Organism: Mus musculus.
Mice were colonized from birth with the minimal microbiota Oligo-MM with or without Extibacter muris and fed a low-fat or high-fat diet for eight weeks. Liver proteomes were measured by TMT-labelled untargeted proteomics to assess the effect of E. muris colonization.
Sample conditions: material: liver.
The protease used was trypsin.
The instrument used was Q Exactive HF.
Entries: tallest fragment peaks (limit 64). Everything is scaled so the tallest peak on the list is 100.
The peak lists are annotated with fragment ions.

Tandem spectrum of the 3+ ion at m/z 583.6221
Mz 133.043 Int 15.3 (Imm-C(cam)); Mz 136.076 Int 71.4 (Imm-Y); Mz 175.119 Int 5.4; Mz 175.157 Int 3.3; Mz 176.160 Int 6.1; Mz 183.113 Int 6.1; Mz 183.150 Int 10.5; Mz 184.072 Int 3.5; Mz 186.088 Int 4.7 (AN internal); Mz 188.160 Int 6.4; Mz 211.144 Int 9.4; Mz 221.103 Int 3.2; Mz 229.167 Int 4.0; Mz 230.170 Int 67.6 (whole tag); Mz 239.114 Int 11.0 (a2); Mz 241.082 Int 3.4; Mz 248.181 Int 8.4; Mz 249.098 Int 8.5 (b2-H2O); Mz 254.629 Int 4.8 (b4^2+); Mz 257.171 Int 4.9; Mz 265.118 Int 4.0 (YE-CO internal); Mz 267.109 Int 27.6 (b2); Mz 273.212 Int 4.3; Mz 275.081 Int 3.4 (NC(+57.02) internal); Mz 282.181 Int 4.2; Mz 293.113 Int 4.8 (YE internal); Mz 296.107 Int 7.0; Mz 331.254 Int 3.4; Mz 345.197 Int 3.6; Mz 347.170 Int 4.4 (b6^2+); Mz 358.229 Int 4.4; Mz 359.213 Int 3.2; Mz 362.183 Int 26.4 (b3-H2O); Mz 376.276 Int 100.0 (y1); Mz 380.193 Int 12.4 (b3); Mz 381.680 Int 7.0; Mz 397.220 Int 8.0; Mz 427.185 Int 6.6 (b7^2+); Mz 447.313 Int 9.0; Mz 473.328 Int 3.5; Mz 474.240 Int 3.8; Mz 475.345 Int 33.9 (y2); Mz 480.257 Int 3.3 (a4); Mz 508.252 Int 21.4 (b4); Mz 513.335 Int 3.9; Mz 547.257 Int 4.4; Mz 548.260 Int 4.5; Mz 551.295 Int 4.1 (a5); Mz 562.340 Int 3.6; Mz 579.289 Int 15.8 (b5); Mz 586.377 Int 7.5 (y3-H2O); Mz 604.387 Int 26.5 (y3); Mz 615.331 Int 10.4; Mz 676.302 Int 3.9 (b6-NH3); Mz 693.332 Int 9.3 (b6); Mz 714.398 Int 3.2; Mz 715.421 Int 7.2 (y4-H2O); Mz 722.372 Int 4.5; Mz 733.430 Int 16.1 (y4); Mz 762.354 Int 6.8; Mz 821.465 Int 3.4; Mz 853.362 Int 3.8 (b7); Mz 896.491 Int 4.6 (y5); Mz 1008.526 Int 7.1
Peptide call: HELQANC(+57.02)YEEVK(+229.16) (prob. 99%)
Modified residues: carbamidomethylation on C7 and a TMT 6/10/11-plex tag on K12 | Chemical formula: C72[13C]4H118N19[15N]O25S | Calculated monoisotopic mass: 1747.8402 Da | Backbone bonds with an ion: 10 of 11 | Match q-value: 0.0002 | Source protein: Cofilin-1 (Cfl1, P18760) | Position in protein: 133-144 | Protein's organism: Mus musculus